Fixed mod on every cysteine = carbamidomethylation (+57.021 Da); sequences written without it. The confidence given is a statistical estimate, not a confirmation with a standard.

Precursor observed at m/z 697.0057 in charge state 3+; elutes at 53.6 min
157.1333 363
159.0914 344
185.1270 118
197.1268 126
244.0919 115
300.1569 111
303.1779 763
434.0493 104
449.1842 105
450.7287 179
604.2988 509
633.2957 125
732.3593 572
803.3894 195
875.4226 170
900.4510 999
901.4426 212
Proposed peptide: ALDWFAELDQPAQSVDQR
Match confidence: strong
Modified residues: none
Calculated mass: 2087.9912 Da
Precursor mass error: +1.9 ppm
Matched intensity: 86%
Organism: Amycolatopsis mediterranei
Precursor neutral mass: 2087.995 Da
Order not fixed by the main ion series: A1-L2, W4-F5, A6-Q10, S14-D16, Q17-R18
Peak identities:
- 303.1779: y2 +QR
- 604.2988: y5 +SVD
- 732.3593: y6 +Q
- 803.3894: y7 +A
- 900.4510: y8 +P
- 450.7287: y8^2
- 185.1270: b2 +AL
- 300.1569: b3 +D
- 633.2957: b5 +WF
- 157.1333: a2
- 244.0919: int(DQ)
- 159.0914: W immonium

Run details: The analysed material came from Amycolatopsis mediterranei S699. Sample conditions: material: cells. The proteins had been digested by trypsin. Acquisition was done on Q Exactive.